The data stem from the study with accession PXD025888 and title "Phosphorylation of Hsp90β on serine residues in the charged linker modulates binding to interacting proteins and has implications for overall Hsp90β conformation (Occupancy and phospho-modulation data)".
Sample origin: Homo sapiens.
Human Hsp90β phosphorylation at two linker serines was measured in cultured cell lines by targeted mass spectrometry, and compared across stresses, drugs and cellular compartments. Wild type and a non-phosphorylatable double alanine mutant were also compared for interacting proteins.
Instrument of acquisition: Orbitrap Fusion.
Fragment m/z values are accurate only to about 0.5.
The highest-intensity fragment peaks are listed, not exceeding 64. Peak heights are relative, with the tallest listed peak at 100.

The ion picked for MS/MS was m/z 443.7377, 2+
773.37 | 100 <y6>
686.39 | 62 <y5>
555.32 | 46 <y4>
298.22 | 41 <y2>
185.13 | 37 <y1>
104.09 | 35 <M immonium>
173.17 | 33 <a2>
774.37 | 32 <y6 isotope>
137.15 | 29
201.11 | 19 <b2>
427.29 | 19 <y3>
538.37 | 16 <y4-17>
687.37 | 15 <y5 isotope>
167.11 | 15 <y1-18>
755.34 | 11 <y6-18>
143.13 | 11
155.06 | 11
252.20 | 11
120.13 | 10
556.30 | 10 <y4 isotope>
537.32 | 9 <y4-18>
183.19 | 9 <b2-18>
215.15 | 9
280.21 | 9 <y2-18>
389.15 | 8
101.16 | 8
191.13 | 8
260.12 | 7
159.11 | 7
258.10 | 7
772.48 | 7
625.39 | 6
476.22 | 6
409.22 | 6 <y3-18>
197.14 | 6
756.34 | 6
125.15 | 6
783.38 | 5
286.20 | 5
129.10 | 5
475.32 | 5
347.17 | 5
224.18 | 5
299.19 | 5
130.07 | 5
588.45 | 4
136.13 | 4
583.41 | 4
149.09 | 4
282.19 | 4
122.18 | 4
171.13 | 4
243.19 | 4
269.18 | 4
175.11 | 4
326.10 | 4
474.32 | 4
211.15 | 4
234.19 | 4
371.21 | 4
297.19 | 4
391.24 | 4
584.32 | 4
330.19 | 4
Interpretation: LSMQELR(+10)
Match probability: 99%
Other possibilities: n/a
Mods: a heavy SILAC label on R7
Molecular formula: C30[13C]6H65N7[15N]4O12S
Monoisotopic mass: 885.4618 Da
Matched intensity: 65%
From protein: Kinetochore protein NDC80 homolog (NDC80, O14777)
Protein's organism: Homo sapiens
Neutral mass: 885.461 Da